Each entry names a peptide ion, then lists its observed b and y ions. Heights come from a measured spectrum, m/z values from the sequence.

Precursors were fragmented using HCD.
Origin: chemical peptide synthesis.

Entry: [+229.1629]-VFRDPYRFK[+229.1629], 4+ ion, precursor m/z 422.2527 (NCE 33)
[313.8586,30] y5 3+; [316.7077,80] b3 2+;
[329.2386,100] b1; [340.2263,20] y3 2+;
[374.2212,679] b4 2+; [376.2757,140] y1;
[388.5556,60] b7 3+; [404.2346,10] y7 3+;
[421.7579,70] y4 2+; [422.7476,939] b5 2+;
[453.2574,20] y8 3+; [470.2843,999] y5 2+;
[476.3070,60] b2; [504.2792,70] b6 2+;
[523.3442,110] y2; [527.7978,50] y6 2+

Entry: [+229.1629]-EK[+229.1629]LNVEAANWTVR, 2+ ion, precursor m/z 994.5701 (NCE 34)
[175.1190,789] y1; [274.1874,110] y2;
[359.2128,370] b1; [375.2350,110] y3;
[561.3143,180] y4; [586.3580,160] b6 2+;
[621.8765,240] b7 2+; [657.3951,410] b8 2+;
[675.3573,90] y5; [714.4166,999] b9 2+;
[716.4707,460] b2; [746.3944,130] y6;
[807.4562,280] b10 2+; [815.4673,829] y12 2+;
[817.4315,609] y7; [829.5547,250] b3;
[857.9800,160] b11 2+; [907.5143,220] b12 2+;
[943.5977,270] b4; [946.4741,260] y8;
[1042.6661,180] b5; [1045.5425,140] y9;
[1159.5854,200] y10; [1171.7087,340] b6;
[1242.7458,130] b7; [1272.6696,250] y11;
[1313.7830,150] b8; [1427.8258,160] b9

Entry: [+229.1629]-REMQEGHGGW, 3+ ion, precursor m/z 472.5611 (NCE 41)
[193.6393,30] b1 2+; [205.0972,170] y1;
[258.1606,40] b2 2+; [262.1186,100] y2;
[323.6808,40] b3 2+; [386.2713,30] b1;
[387.7101,150] b4 2+; [452.2314,380] b5 2+;
[456.1990,20] y4; [480.7422,999] b6 2+;
[515.3139,30] b2; [549.2716,50] b7 2+;
[577.7823,40] b8 2+; [646.3544,80] b3;
[774.4130,50] b4; [903.4556,110] b5;
[960.4771,160] b6

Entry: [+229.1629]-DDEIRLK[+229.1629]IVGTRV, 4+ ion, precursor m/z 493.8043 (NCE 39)
[118.0863,55] y1; [345.1971,278] b1;
[424.2889,28] y9 3+; [429.7296,166] b5 2+;
[432.2565,333] y4; [443.6028,83] b7 3+;
[460.2241,999] b2; [461.9836,860] y10 3+;
[481.2975,111] b8 3+; [501.3371,166] y7 2+;
[504.9977,250] y11 3+; [514.3203,55] b9 3+;
[531.3250,166] y5; [533.3275,83] b10 3+;
[543.3401,111] y12 3+; [557.8791,166] y8 2+;
[567.0100,166] b11 3+; [589.2667,694] b3;
[644.4090,83] y6; [702.3508,55] b4

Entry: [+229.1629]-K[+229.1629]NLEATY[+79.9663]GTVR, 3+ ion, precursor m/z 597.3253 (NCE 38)
[175.1190,999] y1; [274.1874,120] y2;
[294.2177,110] b1 2+; [351.2392,340] b2 2+;
[407.7812,360] b3 2+; [432.2565,70] y4;
[472.3025,789] b4 2+; [507.8210,310] b5 2+;
[558.3448,390] b6 2+; [679.8597,190] b7 2+;
[708.3704,270] b8 2+; [758.8943,160] b9 2+;
[776.3339,140] y6; [847.3710,350] y7;
[976.4136,120] y8; [1089.4976,110] y9;
[1203.5405,100] y10

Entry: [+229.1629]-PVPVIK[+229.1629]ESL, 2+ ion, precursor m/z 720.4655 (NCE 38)
[327.2230,60] b1; [426.2914,899] b2;
[546.8809,80] b6 2+; [611.4022,180] b7 2+;
[622.4125,160] b4; [654.9182,80] b8 2+;
[705.4344,200] y4; [735.4966,80] b5;
[818.5185,150] y5; [1014.6396,999] y7;
[1113.7081,70] y8

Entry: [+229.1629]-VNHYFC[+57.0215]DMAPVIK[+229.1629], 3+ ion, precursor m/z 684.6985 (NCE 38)
[290.6739,340] b3 2+; [329.2386,60] b1;
[343.2441,90] y4 2+; [372.2055,390] b4 2+;
[376.2757,490] y1; [443.2816,210] b2;
[444.2829,30] y6 2+; [445.7397,200] b5 2+;
[489.3598,589] y2; [525.7551,80] b6 2+;
[580.3405,589] b3; [583.2686,999] b7 2+;
[588.4282,190] y3; [648.7888,30] b8 2+;
[685.4810,719] y4; [743.4038,160] b4;
[756.5181,90] y5; [887.5586,20] y6;
[890.4722,50] b5; [1002.5855,10] y7;
[1165.5298,60] b7; [1296.5703,20] b8

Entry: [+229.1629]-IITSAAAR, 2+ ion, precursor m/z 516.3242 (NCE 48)
[175.1190,999] y1; [238.1348,20] y5 2+;
[246.1561,30] y2; [317.1932,30] y3;
[343.2543,140] b1; [345.2007,20] y7 2+;
[388.2303,20] y4; [456.3383,70] b2;
[475.2623,20] y5; [557.3860,40] b3;
[576.3100,30] y6; [644.4180,90] b4;
[689.3940,50] y7; [715.4551,50] b5;
[786.4922,10] b6

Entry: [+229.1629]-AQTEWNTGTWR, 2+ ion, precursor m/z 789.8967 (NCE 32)
[175.1190,919] y1; [301.2073,839] b1;
[361.1983,160] y2; [429.2659,609] b2;
[462.2459,60] y3; [519.2674,180] y4;
[530.3136,320] b3; [620.3151,180] y5;
[659.3562,999] b4; [734.3580,220] y6;
[845.4355,410] b5; [920.4373,679] y7;
[959.4784,430] b6; [1049.4799,280] y8;
[1060.5261,240] b7; [1117.5476,200] b8;
[1150.5276,450] y9; [1218.5952,330] b9;
[1278.5862,480] y10

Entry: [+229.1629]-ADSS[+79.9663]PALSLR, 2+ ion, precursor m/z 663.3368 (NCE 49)
[175.1190,999] y1; [288.2030,120] y2;
[301.2073,250] b1; [375.2350,120] y3;
[416.2343,759] b2; [488.3191,60] y4;
[503.2663,110] b3; [559.3562,30] y5;
[656.4090,180] y6